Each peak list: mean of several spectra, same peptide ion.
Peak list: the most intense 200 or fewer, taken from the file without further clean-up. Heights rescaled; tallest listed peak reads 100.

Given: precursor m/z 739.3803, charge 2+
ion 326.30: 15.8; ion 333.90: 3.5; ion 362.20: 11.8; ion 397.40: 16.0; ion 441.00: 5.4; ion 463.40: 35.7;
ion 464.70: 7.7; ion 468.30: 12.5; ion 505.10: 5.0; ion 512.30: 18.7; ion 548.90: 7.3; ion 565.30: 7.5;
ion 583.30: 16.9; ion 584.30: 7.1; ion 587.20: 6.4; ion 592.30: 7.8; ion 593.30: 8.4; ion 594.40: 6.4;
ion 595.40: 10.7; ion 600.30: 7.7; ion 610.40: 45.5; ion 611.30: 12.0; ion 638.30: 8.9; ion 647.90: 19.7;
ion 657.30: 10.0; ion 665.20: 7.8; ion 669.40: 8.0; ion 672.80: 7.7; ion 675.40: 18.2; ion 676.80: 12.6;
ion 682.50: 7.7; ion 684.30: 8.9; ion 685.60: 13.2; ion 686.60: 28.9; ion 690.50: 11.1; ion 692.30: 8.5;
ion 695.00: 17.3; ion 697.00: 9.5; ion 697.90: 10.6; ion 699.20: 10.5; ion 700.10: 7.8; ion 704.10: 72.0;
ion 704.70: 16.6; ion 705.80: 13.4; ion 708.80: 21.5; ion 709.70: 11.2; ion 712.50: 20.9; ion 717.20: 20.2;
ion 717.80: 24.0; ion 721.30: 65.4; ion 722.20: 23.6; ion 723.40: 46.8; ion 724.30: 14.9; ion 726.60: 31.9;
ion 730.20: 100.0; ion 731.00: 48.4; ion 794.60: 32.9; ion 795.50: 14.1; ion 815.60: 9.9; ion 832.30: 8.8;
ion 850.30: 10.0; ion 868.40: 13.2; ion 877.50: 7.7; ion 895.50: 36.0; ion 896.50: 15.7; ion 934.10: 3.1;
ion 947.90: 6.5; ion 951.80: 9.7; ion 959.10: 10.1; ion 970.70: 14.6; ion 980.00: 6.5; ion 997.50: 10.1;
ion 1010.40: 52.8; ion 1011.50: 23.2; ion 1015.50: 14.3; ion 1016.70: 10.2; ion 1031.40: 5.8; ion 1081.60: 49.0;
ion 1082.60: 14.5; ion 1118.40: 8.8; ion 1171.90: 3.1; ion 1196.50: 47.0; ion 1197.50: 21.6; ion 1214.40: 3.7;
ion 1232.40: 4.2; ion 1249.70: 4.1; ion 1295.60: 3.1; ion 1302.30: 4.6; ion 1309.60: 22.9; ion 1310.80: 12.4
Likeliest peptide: APLDADTALFTTNK
Match probability: 99%
Molecular formula: C65H104N16O23; Protein match: Proteasome component ecm29 (ecm29, Q9P7H8); Protein positions: 946-959; Organism: Schizosaccharomyces pombe; Stretches of unproven order: T12-K14
Peak labels: y3 362.20, b4 397.40, y4 463.40, b5 468.30, b6-H2O 565.30, b6 583.30, b6 13C 584.30, y5-H2O 592.30, y5-NH3 593.30, y5 610.40, y5 13C 611.30, b7 684.30, y13 2+ 704.10, y6 723.40, y6 13C 724.30, precursor-H2O 2+ 730.20, y7 794.60, y7 13C 795.50, b9-H2O 850.30, b9 868.40, y8-H2O 877.50, y8 895.50, y8 13C 896.50, b10-H2O 997.50, y9 1010.40, y9 13C 1011.50, b10 1015.50, y10 1081.60, y10 13C 1082.60, y11 1196.50, y11 13C 1197.50, y12 1309.60

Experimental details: The sample under study is from Schizosaccharomyces pombe. Precursor fragmentation: CID. Fragment m/z values are accurate only to about 0.5.